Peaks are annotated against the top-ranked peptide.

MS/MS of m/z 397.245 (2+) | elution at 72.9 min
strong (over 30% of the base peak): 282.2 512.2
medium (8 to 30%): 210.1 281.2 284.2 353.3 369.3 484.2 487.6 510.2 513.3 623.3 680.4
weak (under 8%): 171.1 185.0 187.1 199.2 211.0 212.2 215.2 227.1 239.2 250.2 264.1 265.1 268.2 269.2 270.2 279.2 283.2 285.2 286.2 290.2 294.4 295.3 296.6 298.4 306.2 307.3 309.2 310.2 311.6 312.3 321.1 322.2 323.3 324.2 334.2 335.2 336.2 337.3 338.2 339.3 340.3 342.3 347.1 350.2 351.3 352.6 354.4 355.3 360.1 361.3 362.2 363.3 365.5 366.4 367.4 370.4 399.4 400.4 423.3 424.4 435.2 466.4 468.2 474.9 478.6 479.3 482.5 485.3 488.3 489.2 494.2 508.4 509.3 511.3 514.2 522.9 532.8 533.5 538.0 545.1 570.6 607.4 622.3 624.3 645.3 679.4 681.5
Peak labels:
y1 185.0
y2 282.2
y4 510.2
y5 623.3
y6 680.4
b2 171.1
b3 284.2
b5 512.2
y2-H2O 264.1
b5-H2O 494.2
a5 484.2
y4+i 511.3
b5+i 513.3
y5+i 624.3
y6+i 681.5
Sequence: IGLLDPR[+10.0083]
Chance of being right: 0.95
Next best: n/a
Modifications: a heavy SILAC label on R7
Explained intensity: 49%
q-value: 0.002
From protein: Splicing factor 3A subunit 1 (SF3A1, Q15459)
Location: 431-437
Neutral mass: 792.475 Da

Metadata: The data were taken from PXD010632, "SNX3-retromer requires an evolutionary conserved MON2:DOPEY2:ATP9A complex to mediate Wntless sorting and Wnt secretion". The sample analysed here came from Homo sapiens. Digestion: trypsin. Note that the data were acquired on LTQ Orbitrap Velos with CID fragmentation. MS2 resolution: low (0.5 m/z tolerance).